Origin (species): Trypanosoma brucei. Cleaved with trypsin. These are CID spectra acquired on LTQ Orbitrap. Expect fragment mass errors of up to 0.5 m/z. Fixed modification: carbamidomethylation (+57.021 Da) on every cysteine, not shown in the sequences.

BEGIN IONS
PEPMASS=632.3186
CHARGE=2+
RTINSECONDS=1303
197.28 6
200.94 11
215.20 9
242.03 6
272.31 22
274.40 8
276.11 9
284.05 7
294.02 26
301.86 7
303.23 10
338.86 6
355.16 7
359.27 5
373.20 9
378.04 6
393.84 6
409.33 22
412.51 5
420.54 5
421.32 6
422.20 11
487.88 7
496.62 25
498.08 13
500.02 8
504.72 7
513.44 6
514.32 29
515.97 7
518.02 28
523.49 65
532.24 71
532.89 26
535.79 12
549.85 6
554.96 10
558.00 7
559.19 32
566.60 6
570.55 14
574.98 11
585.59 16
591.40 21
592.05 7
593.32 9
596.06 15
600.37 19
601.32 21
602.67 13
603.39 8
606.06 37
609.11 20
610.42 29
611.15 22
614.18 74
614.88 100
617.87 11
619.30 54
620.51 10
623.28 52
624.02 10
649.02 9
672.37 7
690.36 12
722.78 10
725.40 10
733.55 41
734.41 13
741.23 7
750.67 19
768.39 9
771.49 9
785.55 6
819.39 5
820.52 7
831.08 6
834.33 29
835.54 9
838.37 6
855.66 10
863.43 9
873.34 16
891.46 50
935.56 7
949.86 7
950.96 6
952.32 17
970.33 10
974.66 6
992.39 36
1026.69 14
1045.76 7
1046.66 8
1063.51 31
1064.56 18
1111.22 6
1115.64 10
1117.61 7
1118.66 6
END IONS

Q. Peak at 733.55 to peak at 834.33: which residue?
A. The spacing of 100.78 matches threonine (T), whose residue mass is 101.05.

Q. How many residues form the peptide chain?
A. Residues: 12.

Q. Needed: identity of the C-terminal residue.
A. Residue: lysine (K).

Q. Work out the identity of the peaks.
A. [(294.02, "y2 +M[Oxidation]K"), (409.33, "y3 +D"), (619.30, "y5 +PI"), (733.55, "y6 +N"), (834.33, "y7 +T"), (891.46, "y8 +G"), (992.39, "y9 +T"), (1063.51, "y10 +A"), (532.24, "y10^2"), (200.94, "b2 +SI"), (272.31, "b3 +A"), (373.20, "b4 +T"), (970.33, "b10"), (1117.61, "b11 +M[Oxidation]"), (276.11, "y2-H2O"), (601.32, "y5-H2O"), (355.16, "b4-H2O"), (725.40, "b8-NH3"), (838.37, "b9-NH3"), (623.28, "precursor-H2O^2"), (734.41, "y6 13C"), (1064.56, "y10 13C"), (1118.66, "b11 13C")]

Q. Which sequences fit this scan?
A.
* SIATGTNPIDM[Oxidation]K [firm, 99%]

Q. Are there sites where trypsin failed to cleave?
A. No, none.

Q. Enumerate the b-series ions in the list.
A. b2, b3, b4, b10 and b11.

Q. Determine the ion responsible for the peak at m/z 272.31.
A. At m/z 272.31: b3, corresponding to the first 3 residues (SIA), charge 1+.

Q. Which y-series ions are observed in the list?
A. y2, y3, y5, y6, y7, y8, y9 and y10.